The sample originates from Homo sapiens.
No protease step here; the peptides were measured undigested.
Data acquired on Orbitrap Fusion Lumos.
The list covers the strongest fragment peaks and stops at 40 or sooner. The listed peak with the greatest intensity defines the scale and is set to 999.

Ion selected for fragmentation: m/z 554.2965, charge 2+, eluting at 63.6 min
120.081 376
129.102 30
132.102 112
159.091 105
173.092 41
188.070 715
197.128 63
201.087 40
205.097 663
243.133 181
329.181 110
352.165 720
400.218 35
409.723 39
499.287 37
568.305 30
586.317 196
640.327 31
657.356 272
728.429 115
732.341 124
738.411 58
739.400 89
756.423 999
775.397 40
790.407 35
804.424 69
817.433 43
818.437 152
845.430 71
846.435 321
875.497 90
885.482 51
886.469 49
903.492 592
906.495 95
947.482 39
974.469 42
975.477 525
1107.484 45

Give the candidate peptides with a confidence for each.
KETNIAVFW (0.99)

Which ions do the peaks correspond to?
120.081: immonium F, 159.091: immonium W, 205.097: y1, 329.181: b6^2, 352.165: y2, 400.218: int TNIA, 568.305: b5-H2O, 586.317: b5, 640.327: b6-NH3, 657.356: b6, 728.429: a7, 738.411: b7-H2O, 739.400: b7-NH3, 756.423: b7, 875.497: a8, 885.482: b8-H2O, 886.469: b8-NH3, 903.492: b8

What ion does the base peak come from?
m/z 756.423 is labelled b7, which refers to the first 7 residues (KETNIAV), charge 1+.